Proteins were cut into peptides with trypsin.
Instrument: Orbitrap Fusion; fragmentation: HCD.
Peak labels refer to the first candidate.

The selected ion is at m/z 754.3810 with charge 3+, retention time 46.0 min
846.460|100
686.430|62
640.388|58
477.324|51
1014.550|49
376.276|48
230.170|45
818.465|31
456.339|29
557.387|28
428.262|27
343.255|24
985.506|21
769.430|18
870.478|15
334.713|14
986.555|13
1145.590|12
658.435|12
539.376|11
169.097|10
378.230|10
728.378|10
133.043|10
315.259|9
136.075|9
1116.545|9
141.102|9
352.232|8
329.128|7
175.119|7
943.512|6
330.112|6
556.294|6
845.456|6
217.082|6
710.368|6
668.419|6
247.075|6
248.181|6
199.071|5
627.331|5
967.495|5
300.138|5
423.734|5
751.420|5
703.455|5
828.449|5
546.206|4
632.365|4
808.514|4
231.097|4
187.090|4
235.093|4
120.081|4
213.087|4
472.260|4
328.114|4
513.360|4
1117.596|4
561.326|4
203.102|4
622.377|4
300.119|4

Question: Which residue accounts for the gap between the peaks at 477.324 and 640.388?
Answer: The spacing of 163.064 matches tyrosine (Y), whose residue mass is 163.063.

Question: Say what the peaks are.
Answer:
* 133.043 = imm. C(cam)
* 136.075 = imm. Y
* 141.102 = int PA-CO
* 169.097 = int PA
* 199.071 = int DT-H2O
* 203.102 = int TE-CO
* 213.087 = int TE-H2O
* 217.082 = int DT
* 230.170 = cleaved tag
* 231.097 = int TE
* 247.075 = int MD
* 300.138 = int PAM
* 315.259 = a1
* 329.128 = int C[+57.0215]PA
* 343.255 = b1
* 376.276 = y1
* 456.339 = b2
* 477.324 = y2
* 539.376 = b3-H2O
* 546.206 = int PAMMD
* 557.387 = b3
* 622.377 = y3-H2O
* 640.388 = y3
* 658.435 = a4
* 668.419 = b4-H2O
* 686.430 = b4
* 751.420 = y4-H2O
* 769.430 = y4
* 818.465 = a5
* 828.449 = b5-H2O
* 846.460 = b5
* 870.478 = y5
* 943.512 = b6
* 967.495 = y6-H2O
* 985.506 = y6
* 986.555 = a7
* 1014.550 = b7
* 1116.545 = y7
* 1117.596 = a8
* 1145.590 = b8

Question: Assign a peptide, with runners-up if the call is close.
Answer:
1. [+229.1629]-LLTEC[+57.0215]PAMMDTEYTK[+229.1629] [99%]